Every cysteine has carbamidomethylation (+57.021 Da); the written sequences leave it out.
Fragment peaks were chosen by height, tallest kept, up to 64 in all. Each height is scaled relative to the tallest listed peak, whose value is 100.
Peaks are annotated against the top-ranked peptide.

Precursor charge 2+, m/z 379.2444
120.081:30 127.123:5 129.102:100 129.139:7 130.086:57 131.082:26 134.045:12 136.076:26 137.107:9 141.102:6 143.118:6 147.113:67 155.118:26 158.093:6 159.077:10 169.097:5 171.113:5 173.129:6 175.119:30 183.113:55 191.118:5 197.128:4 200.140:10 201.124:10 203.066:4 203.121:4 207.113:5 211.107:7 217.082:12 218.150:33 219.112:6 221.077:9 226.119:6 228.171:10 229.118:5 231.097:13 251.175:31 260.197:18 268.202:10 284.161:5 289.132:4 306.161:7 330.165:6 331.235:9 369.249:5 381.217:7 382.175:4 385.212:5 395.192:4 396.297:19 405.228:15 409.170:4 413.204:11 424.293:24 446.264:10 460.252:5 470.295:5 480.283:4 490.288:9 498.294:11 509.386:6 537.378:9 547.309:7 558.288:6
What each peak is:
ion	m/z
y1	147.11
y2	260.20
b4	369.25
b5	498.29
y1-H2O	129.10
y1-NH3	130.09
b5-H2O	480.28
a3	228.17
a5	470.30
Possible identities: {"LAALELK": "very weak, 35%", "LGVLDIK": "very weak, 25%", "SLPSLIK": "very weak, 5%"}
The fragments do not clearly separate these candidates.
Measured neutral mass: 756.474 Da

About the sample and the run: The origin of the sample is Treponema denticola ATCC 35405. Sample conditions: strain: ATCC 35405. The digesting enzyme was trypsin. Instrument: Q Exactive; fragmentation: HCD.